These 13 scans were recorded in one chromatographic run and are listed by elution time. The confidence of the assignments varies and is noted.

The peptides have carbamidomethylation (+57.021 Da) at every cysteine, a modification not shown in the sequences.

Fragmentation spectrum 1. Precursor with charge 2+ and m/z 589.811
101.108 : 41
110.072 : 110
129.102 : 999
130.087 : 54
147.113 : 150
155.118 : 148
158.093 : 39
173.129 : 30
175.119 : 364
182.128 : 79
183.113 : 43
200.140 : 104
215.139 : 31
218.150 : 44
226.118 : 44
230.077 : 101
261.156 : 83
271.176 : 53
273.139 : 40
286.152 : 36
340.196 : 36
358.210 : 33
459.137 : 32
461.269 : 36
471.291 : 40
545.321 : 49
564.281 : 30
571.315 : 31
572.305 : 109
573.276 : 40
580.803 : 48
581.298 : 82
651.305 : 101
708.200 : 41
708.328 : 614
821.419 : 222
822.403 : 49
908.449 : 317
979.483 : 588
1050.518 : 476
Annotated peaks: 175.119 -> y1, 564.281 -> y5, 651.305 -> y6, 708.328 -> y7, 821.419 -> y8, 908.449 -> y9, 979.483 -> y10, 1050.518 -> y11, 200.140 -> b2, 271.176 -> b3, 358.210 -> b4, 471.291 -> b5, 158.093 -> y1-NH3, 182.128 -> b2-H2O, 183.113 -> b2-NH3, 340.196 -> b4-H2O, 101.108 -> a1, 580.803 -> parent-H2O^2, 581.298 -> parent-NH3^2
Best hit: KAASLGSSQSSR
Estimated probability: 0.99
Other contenders: none in contention
Explained intensity: 59%
Stretches of unproven order: S8-S11

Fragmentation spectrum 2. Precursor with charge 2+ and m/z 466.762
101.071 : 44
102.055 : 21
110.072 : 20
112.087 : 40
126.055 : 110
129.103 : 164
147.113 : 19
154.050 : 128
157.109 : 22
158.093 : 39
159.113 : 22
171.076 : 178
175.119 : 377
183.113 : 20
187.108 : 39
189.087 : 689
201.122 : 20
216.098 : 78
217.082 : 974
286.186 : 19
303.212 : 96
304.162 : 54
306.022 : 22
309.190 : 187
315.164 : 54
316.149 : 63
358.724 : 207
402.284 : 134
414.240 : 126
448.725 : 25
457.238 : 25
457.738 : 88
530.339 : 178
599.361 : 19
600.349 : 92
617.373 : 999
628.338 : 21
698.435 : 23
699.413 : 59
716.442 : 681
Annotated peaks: 175.119 -> y1, 303.212 -> y2, 402.284 -> y3, 530.339 -> y4, 617.373 -> y5, 309.190 -> y5^2, 716.442 -> y6, 358.724 -> y6^2, 217.082 -> b2, 316.149 -> b3, 157.109 -> y1-H2O, 158.093 -> y1-NH3, 286.186 -> y2-NH3, 599.361 -> y5-H2O, 600.349 -> y5-NH3, 698.435 -> y6-H2O, 699.413 -> y6-NH3, 414.240 -> y7-H2O^2, 189.087 -> a2, 159.113 -> internal VS-CO, 187.108 -> internal VS, 216.098 -> internal SQ, 315.164 -> internal VSQ, 101.071 -> imm(Q), 102.055 -> imm(E), 112.087 -> imm(R-NH3)
Best hit: SEVSQVKR
Estimated probability: 0.99
Other contenders: none in contention
Explained intensity: 86%
Stretches of unproven order: S1-E2

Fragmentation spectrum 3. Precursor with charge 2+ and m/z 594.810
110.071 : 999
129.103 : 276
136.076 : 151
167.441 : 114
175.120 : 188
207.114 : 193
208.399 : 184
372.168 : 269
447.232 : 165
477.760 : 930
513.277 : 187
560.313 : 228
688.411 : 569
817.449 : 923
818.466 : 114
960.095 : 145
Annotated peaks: 175.120 -> y1, 447.232 -> y4, 560.313 -> y5, 688.411 -> y6, 817.449 -> y7, 477.760 -> y8^2, 513.277 -> y9^2, 372.168 -> b3, 207.114 -> a2, 110.071 -> imm(H), 136.076 -> imm(Y)
Best hit: YAHEKLNASR
Estimated probability: 0.99
Other contenders: none in contention
Explained intensity: 85%
Stretches of unproven order: N7-S9

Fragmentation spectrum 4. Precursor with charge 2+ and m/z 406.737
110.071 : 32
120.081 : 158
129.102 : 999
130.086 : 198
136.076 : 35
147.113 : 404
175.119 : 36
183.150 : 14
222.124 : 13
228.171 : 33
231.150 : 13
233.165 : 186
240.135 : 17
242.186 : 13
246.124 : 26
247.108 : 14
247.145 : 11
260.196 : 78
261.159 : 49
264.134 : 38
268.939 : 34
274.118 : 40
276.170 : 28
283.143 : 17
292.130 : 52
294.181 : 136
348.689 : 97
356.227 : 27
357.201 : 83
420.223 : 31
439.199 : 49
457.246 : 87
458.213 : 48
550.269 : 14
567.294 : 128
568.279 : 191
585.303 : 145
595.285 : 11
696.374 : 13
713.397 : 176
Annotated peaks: 147.113 -> y1, 294.181 -> y2, 457.246 -> y3, 585.303 -> y5, 228.171 -> b2, 356.227 -> b4, 129.102 -> y1-H2O, 130.086 -> y1-NH3, 276.170 -> y2-H2O, 568.279 -> y5-NH3, 292.130 -> internal AGY, 439.199 -> internal AGYF, 120.081 -> imm(F), 136.076 -> imm(Y)
Best hit: KVAGYFK
Estimated probability: 0.55
Other contenders: VKAGYFK, probability 0.40

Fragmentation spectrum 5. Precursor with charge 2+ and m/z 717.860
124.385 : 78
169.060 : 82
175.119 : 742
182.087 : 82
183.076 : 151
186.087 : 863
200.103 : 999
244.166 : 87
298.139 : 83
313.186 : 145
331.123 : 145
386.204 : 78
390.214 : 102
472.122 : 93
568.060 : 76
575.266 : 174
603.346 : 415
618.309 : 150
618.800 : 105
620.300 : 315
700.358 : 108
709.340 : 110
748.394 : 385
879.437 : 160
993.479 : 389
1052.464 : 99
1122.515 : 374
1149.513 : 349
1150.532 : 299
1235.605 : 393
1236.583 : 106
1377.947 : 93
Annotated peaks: 175.119 -> y1, 390.214 -> y3, 620.300 -> y5, 748.394 -> y6, 879.437 -> y7, 993.479 -> y8, 1122.515 -> y9, 1235.605 -> y10, 618.309 -> y10^2, 200.103 -> b2, 313.186 -> b3, 183.076 -> b2-NH3, 709.340 -> parent-NH3^2
Best hit: AQLENMKTESQR
Estimated probability: 0.90
Other contenders: none in contention
Explained intensity: 56%
Stretches of unproven order: A1-Q2, T8-E9, S10-Q11

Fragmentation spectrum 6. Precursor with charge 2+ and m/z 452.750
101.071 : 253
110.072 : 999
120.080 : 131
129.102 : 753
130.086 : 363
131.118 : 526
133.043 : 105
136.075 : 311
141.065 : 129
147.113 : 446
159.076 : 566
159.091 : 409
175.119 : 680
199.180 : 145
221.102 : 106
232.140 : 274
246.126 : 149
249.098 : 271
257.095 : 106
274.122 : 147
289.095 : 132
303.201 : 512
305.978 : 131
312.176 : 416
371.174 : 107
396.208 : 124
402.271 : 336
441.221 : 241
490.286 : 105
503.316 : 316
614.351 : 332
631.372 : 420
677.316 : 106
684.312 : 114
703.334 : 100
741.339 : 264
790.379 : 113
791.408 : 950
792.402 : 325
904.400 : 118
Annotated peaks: 147.113 -> y1, 303.201 -> y3, 402.271 -> y4, 503.316 -> y5, 631.372 -> y6, 791.408 -> y7, 396.208 -> y7^2, 274.122 -> b2, 129.102 -> y1-H2O, 130.086 -> y1-NH3, 614.351 -> y6-NH3, 246.126 -> a2, 101.071 -> imm(Q), 133.043 -> imm(C(cam))
Best hit: ICQTVGVK
Estimated probability: 0.99
Other contenders: none in contention
Explained intensity: 43%
Stretches of unproven order: G6-V7

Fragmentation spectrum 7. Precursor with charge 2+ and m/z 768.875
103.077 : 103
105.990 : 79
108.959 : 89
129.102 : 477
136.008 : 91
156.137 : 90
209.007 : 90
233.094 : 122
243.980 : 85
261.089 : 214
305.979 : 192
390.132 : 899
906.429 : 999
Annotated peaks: 906.429 -> y9, 261.089 -> b2, 390.132 -> b3, 129.102 -> y1-H2O, 233.094 -> a2
Best hit: MEEIKPASASCVSK
Estimated probability: 0.60
Other contenders: another sequence or form, probability 0.40

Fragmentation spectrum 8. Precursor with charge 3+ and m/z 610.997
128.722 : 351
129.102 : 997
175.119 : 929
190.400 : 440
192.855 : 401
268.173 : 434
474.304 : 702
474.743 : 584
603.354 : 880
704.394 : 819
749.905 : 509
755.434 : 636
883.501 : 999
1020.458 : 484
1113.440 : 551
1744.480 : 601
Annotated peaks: 175.119 -> y1, 474.304 -> y4, 704.394 -> y6, 474.743 -> y8^2, 755.434 -> b6, 883.501 -> b7
Best hit: LKERLDQPM[Oxidation]TEIVSR
Estimated probability: 0.90
Other contenders: none in contention
Explained intensity: 45%
Stretches of unproven order: L1-D6, P8-M9, T10-E11, I12-S14

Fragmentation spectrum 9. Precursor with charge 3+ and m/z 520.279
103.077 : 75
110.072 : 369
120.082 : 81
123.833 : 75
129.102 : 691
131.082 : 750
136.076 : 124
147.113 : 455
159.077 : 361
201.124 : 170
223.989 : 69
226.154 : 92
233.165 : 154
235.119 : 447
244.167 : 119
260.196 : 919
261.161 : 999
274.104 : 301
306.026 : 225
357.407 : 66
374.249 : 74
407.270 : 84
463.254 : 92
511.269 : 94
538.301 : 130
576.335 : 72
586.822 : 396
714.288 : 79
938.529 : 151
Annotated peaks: 147.113 -> y1, 463.254 -> y4, 576.335 -> y5, 938.529 -> y8, 538.301 -> y9^2, 586.822 -> y10^2, 159.077 -> b2, 274.104 -> b3, 129.102 -> y1-H2O, 131.082 -> a2, 235.119 -> internal PH, 110.072 -> imm(H), 120.082 -> imm(F)
Best hit: SADLPHSFKLTQSK
Estimated probability: 0.99
Other contenders: none in contention
Explained intensity: 56%
Stretches of unproven order: S1-A2, S7-K9, T11-S13

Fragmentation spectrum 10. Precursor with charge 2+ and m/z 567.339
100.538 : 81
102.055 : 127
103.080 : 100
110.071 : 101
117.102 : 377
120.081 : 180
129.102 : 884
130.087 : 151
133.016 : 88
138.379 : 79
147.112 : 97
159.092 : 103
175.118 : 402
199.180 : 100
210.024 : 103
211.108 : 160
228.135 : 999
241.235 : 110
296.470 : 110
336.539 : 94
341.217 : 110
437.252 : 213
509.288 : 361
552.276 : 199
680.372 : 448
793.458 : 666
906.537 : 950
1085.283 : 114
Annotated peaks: 175.118 -> y1, 437.252 -> y3, 552.276 -> y4, 680.372 -> y5, 793.458 -> y6, 906.537 -> y7, 228.135 -> b2, 341.217 -> b3, 509.288 -> y8-NH3^2, 211.108 -> b2-NH3
Best hit: VQILKDYVR
Estimated probability: 0.99
Other contenders: none in contention
Explained intensity: 60%
Stretches of unproven order: V1-Q2, Y7-V8

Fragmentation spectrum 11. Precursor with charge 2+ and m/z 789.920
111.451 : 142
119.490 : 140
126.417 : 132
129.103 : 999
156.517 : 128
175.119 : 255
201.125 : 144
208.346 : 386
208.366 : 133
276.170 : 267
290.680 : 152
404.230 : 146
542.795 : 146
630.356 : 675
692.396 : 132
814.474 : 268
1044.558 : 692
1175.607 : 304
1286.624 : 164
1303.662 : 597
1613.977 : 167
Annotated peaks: 175.119 -> y1, 630.356 -> y6, 814.474 -> y8, 1044.558 -> y10, 1175.607 -> y11, 1303.662 -> y12, 276.170 -> b2, 404.230 -> b3, 1286.624 -> y12-NH3
Best hit: FKQMTEAIGPSTIR
Estimated probability: 0.90
Other contenders: none in contention
Explained intensity: 55%
Stretches of unproven order: F1-K2, T5-E6, A7-I8, G9-I13

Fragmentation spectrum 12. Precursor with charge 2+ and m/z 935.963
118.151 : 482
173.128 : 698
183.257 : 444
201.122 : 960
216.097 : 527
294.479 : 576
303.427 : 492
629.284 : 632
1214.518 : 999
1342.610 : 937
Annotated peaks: 629.284 -> y4, 1214.518 -> y9, 1342.610 -> y10, 201.122 -> b2, 173.128 -> a2, 216.097 -> internal SQ
Best hit: SISQLKDQQDVFCFR
Estimated probability: 0.90
Other contenders: none in contention
Explained intensity: 70%
Stretches of unproven order: S1-I2, S3-L5, D7-V11, F12-R15

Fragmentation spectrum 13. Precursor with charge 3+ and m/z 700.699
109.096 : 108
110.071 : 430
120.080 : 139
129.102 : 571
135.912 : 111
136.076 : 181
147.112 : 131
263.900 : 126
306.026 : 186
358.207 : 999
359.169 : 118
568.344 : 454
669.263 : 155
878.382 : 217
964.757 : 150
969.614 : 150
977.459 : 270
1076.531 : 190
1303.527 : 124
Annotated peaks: 147.112 -> y1, 358.207 -> y4, 568.344 -> y6, 878.382 -> b8, 977.459 -> b9, 1076.531 -> b10, 129.102 -> y1-H2O, 136.076 -> imm(Y)
Best hit: KYADGEVDVVVLEDPLPGGK
Estimated probability: 0.90
Other contenders: none in contention
Explained intensity: 63%
Stretches of unproven order: K1-D8, V11-D14, P15-L16, P17-G19

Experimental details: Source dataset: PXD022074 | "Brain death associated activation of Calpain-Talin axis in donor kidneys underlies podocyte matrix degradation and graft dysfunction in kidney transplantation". Taxon: Homo sapiens. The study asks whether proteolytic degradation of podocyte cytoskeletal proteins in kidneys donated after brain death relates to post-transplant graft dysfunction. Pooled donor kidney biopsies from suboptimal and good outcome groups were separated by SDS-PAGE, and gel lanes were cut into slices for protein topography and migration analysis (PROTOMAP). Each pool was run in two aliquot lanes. Conditions of this sample: run type: fraction series; material: kidney cortex biopsy, pooled; fraction: gel slice 07. Proteins were proteolysed with trypsin. Acquisition instrument: Q Exactive HF.